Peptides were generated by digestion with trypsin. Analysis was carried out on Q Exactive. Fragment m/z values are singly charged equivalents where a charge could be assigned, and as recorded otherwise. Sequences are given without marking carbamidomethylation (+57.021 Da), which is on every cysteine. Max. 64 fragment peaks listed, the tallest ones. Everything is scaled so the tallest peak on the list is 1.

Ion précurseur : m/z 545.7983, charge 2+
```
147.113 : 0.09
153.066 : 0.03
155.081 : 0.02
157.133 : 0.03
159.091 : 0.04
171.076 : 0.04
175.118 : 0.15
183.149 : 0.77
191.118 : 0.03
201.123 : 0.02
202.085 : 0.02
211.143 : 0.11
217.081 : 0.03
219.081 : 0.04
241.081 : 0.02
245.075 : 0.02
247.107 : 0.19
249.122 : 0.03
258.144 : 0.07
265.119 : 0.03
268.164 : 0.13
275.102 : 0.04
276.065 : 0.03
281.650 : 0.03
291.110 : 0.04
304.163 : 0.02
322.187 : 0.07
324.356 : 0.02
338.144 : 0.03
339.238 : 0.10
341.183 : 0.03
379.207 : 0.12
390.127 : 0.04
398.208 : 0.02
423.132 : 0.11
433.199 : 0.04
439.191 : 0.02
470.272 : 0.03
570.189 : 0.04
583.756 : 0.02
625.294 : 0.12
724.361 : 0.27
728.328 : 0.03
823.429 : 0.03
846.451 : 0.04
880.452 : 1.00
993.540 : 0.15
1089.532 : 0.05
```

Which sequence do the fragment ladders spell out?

With a charge of 2+, the precursor at m/z 545.7983 amounts to 1089.582 Da as a neutral molecule.

For the y series, read from the C-terminus and start from water plus a proton (19.018):
y1 175.118: +156.100 = R
y2 322.187: +147.069 = F
y? 625.294: +303.107 = a stretch of undetermined residues
y? 724.361: +99.067 = V
y? 823.429: +99.068 = V
y? 880.452: +57.023 = G
y? 993.540: +113.088 = L/I
Gap from the last y ion to MH+: 97.05 = P

We read the b series from the N-terminus, starting from a proton (1.007):
b2 211.143: +210.136 = a gap consistent with L/I + P
b3 268.164: +57.021 = G

Result: PLGVV[gap 303.107]FR, incomplete where a mass is shown. L = Leu or Ile.

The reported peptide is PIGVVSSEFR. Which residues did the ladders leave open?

Gap 303.107 -> SSE (303.107)
Calculated mass 1089.582 Da; observed 1089.582 Da.

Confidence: 0.99
Ions assigned: 175.118 y1, 183.149 a2, 211.143 b2, 217.081 int(SE), 268.164 b3, 322.187 y2, 625.294 y5, 724.361 y6, 823.429 y7, 880.452 y8, 993.540 y9